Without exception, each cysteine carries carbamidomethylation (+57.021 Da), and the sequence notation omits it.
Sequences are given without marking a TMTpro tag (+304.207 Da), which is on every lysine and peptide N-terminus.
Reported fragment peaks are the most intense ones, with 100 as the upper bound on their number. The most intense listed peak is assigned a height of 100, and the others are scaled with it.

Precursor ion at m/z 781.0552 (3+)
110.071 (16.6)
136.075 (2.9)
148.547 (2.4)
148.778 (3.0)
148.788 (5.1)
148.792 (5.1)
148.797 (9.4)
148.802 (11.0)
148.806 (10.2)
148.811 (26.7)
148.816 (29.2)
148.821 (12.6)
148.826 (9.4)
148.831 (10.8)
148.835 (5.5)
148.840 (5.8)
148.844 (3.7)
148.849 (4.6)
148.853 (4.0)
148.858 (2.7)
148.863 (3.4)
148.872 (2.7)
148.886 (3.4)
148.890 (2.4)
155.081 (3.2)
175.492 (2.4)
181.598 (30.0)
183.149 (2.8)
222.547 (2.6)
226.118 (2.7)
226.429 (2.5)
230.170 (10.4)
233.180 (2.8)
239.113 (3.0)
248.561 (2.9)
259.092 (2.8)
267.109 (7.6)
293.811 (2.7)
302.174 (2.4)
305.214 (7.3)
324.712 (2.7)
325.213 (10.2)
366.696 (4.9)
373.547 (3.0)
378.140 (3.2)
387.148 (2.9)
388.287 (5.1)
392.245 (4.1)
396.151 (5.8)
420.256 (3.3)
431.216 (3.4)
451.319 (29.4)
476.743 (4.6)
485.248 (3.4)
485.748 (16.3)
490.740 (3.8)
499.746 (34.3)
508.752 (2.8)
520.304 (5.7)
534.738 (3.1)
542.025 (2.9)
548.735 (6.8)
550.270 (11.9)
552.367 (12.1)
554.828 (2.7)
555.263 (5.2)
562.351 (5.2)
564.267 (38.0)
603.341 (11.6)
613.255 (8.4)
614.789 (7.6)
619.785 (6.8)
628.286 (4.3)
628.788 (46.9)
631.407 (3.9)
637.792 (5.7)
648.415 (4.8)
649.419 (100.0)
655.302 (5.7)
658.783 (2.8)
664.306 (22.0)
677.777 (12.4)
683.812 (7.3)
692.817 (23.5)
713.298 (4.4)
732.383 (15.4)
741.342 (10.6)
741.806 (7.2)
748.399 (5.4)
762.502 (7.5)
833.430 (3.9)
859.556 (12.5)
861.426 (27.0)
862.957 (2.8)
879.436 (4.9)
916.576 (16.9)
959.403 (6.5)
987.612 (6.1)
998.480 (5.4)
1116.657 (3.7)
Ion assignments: 451.319 -> y1 +K; 552.367 -> y2 +T; 649.419 -> y3 +P; 325.213 -> y3(2+); 762.502 -> y4 +L; 859.556 -> y5 +P; 916.576 -> y6 +G; 987.612 -> y7 +A; 1116.657 -> y8 +E; 392.245 -> b1 +S; 520.304 -> b2 +Q; 959.403 -> b5 +T[Phospho]EE; 548.735 -> b6(2+) +H; 613.255 -> b7(2+) +E; 677.777 -> b8(2+) +E; 713.298 -> b9(2+) +A; 741.806 -> b10(2+) +G; 631.407 -> y3-18; 603.341 -> b3-98; 732.383 -> b4-98; 861.426 -> b5-98; 998.480 -> b6-98; 499.746 -> b6-98(2+); 564.267 -> b7-98(2+); 628.788 -> b8-98(2+); 664.306 -> b9-98(2+); 692.817 -> b10-98(2+); 741.342 -> b11-98(2+); 748.399 -> p-98(3+); 155.081 -> GP internal; 226.118 -> AGP internal; 239.113 -> EH-28 internal; 259.092 -> EE internal; 267.109 -> EH internal; 378.140 -> EEH-18 internal; 387.148 -> EEAG internal; 396.151 -> EEH internal; 110.071 -> immonium H; 305.214 -> intact tag
Best match: SQT[Phospho]EEHEEAGPLPTK (98%)
Mods: phosphorylation on T3
Calculated monoisotopic mass: 2340.1496 Da
Explained intensity: 59%
Bonds covered: 12 of 14
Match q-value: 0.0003
Protein: Transmembrane protein 59 (Tmem59, Q9QY73)
Location: 301-315

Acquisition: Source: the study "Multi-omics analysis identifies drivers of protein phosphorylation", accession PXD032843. In terms of species, the sample is from Mus musculus. Sample conditions: strain: Collaborative Cross strains (mixed in multiplex); material: heart; treatment: fasted 6 hours; extract: Fe-NTA phosphopeptide enrichment; multiplexed samples: male and female mice of 58 Collaborative Cross strains plus pooled reference. The digesting enzyme was trypsin. The peptide ions were fragmented by HCD.